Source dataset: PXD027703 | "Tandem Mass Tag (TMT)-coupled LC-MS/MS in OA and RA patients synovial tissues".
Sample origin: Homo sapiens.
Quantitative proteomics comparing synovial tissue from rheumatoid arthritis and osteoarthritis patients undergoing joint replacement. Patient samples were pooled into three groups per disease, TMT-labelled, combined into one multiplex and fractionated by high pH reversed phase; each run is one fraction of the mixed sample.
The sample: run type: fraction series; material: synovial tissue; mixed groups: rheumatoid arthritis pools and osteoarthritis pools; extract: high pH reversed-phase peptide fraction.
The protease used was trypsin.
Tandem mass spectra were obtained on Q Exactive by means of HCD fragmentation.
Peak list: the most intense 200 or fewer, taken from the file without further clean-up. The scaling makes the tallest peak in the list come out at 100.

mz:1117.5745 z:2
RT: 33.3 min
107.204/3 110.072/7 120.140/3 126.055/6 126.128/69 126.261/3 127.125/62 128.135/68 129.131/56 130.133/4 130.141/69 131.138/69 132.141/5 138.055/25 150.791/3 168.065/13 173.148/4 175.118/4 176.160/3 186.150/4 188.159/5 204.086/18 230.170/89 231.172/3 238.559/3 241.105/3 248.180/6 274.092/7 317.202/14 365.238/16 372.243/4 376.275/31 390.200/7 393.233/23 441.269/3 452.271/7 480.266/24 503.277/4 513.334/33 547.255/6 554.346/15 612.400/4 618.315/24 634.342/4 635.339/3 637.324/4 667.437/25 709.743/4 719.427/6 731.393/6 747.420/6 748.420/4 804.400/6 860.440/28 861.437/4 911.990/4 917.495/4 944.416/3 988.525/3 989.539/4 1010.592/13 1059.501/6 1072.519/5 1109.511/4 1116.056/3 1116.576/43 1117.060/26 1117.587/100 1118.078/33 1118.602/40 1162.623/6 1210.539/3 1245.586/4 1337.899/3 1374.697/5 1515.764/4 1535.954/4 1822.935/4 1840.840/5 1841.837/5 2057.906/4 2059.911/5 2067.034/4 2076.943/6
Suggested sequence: (+229.16)-C(+57.02)IDLEPDNATTYVHK(+229.16), 0.99
Mods: a TMT 6/10/11-plex tag on the N-terminus, carbamidomethylation on C1 and a TMT 6/10/11-plex tag on K15; Calculated monoisotopic mass: 2233.1455 Da; Intensity explained: 52%; Organism: Homo sapiens; Measured neutral mass: 2233.134 Da; Residues whose order the peaks leave open: P6-D7, N8-Y12
Peak labels:
| m/z | ion |
|---|---|
| 376.28 | y1 |
| 513.33 | y2 |
| 612.40 | y3 |
| 1162.62 | y8 |
| 1374.70 | y10 |
| 390.20 | b1 |
| 503.28 | b2 |
| 618.32 | b3 |
| 731.39 | b4 |
| 860.44 | b5 |
| 1072.52 | b7 |
| 1840.84 | b14-H2O |
| 110.07 | Imm-H |
| 230.17 | tag ion |
| 126.13 | reporter |
| 127.13 | reporter |
| 128.14 | reporter |
| 129.13 | reporter |
| 130.13 | reporter |
| 130.14 | reporter |
| 131.14 | reporter |
| 132.14 | reporter isotope |
| 231.17 | tag ion isotope |
| 861.44 | b5 isotope |
| 1841.84 | b14-H2O isotope |